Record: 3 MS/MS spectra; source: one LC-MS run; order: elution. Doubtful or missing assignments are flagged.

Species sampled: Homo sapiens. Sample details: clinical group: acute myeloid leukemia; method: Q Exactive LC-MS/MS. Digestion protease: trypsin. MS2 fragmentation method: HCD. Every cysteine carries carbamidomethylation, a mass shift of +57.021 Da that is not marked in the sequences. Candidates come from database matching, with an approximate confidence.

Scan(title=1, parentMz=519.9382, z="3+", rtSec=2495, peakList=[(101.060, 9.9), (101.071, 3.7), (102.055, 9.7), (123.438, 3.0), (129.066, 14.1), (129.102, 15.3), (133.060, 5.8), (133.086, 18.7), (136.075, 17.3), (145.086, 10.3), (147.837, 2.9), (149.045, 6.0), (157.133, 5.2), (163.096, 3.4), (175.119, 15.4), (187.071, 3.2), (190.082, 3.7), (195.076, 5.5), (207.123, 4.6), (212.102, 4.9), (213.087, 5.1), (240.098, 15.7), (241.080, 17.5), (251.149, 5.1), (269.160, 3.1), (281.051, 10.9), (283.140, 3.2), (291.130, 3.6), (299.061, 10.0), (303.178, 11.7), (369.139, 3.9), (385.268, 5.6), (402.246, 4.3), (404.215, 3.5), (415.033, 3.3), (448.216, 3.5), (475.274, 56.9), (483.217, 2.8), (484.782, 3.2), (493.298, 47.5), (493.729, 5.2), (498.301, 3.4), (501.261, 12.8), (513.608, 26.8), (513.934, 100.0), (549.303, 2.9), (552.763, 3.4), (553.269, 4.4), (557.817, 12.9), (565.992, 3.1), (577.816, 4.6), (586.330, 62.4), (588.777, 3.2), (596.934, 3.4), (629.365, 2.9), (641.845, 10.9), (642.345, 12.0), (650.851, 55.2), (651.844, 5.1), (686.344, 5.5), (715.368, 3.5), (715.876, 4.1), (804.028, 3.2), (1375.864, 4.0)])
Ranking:
  QQ(deam)EGESRLNLVQR | 80%
  Q(deam)QEGESRLNLVQR | 15%
The fragments leave the site open.
Matched peaks (best match): 513.934 p-H2O^3, 586.330 y10^2, 650.851 y11^2, 493.298 y8^2, 241.080 b2-NH3, 240.098 b2-H2O, 175.119 y1, 557.817 y9^2, 642.345 y11-NH3^2, 303.178 y2, 641.845 y11-H2O^2, 102.055 E immonium, 577.816 y10-NH3^2, 402.246 y3, 715.876 y12^2 M+1, 369.139 b3-H2O, 101.071 a1, 715.368 y12^2, 498.301 y4-NH3, 484.782 y8-NH3^2, 187.071 int(EG), 629.365 y5, 549.303 y9-NH3^2

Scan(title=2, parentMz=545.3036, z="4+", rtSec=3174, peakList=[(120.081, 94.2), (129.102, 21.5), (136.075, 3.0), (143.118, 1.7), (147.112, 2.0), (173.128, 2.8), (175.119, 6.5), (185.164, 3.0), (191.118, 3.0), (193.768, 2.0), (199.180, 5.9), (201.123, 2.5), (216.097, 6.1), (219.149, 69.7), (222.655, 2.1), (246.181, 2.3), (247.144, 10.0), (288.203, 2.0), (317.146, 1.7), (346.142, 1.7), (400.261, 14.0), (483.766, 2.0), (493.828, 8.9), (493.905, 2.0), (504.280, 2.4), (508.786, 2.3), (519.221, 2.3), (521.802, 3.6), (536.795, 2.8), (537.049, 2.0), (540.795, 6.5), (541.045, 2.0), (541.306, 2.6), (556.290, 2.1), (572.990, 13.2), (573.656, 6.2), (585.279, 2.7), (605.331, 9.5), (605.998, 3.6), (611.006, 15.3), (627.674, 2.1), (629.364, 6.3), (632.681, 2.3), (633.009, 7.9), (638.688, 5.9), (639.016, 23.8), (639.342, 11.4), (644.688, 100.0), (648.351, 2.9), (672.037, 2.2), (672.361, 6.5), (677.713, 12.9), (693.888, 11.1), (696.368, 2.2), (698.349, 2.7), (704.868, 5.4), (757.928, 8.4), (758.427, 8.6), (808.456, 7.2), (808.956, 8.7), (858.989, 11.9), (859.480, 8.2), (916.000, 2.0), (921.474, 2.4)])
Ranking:
  FVTNTTKESKQDLLERLR | 99%
Monoisotopic mass: 2177.1804 Da
Source protein: Haloacid dehalogenase-like hydrolase domain-containing protein 2 (HDHD2, Q9H0R4)
Position in protein: 44-61
Species: Homo sapiens
Residues the ladder does not order: S9-K10, Q11-D12, L13-E15
Matched peaks: 644.688 y16^3, 120.081 F immonium, 219.149 a2, 611.006 y15^3, 400.261 y6^2, 572.990 y14^3, 677.713 y17^3, 858.989 y14^2, 693.888 y11^2, 247.144 b2, 808.956 y13^2 M+1, 758.427 y12^2 M+1, 757.928 y12^2, 808.456 y13^2, 540.795 p-H2O^4, 175.119 y1, 629.364 y10^2, 216.097 int(TN), 521.802 y8^2, 173.128 int(VT-CO), 201.123 int(VT), 921.474 b8, 222.655 y3^2, 288.203 y2, 541.045 p-NH3^4, 483.766 y16^4, 916.000 y15^2, 317.146 int(TNT)

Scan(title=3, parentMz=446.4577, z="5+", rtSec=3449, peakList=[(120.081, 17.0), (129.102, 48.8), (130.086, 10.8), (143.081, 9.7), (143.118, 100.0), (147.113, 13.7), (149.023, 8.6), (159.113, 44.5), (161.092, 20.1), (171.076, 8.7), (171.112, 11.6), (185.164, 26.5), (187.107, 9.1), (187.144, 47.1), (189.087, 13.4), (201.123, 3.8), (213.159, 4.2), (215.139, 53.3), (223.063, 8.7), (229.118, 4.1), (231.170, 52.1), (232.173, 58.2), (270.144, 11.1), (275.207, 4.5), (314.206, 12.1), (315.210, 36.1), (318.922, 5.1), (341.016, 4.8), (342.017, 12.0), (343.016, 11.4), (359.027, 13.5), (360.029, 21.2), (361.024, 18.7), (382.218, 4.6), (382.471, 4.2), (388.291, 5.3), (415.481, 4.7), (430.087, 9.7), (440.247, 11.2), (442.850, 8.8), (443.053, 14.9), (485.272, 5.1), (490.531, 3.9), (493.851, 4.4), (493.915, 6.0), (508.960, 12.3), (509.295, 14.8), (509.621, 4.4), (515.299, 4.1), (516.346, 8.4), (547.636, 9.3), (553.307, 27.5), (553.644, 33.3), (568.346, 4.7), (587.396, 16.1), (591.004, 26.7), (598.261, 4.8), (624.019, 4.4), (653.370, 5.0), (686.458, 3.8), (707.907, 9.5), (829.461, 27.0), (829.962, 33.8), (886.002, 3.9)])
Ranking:
  GLTSVIN(deam)QKLKDDEVAQLKK | 60%
  GLTSVINQ(deam)KLKDDEVAQLKK | 35%
The fragments leave the site open.
Source protein: L-lactate dehydrogenase B chain (LDHB, P07195)
Position in protein: 300-319
Species: Homo sapiens
Matched peaks (best match): 143.118 a2, 129.102 y1-H2O, 829.962 y14^2 M+1, 553.644 y14^3 M+1, 553.307 y14^3, 829.461 y14^2, 591.004 y15^3, 587.396 y5, 443.053 p-NH3^5, 147.113 y1, 171.112 b2, 440.247 b5-H2O, 130.086 y1-NH3, 707.907 y12^2, 442.850 p-H2O^5, 516.346 y4, 388.291 y3, 485.272 int(IN(deam)QK), 275.207 y2, 624.019 y16^3, 886.002 y15^2, 686.458 y6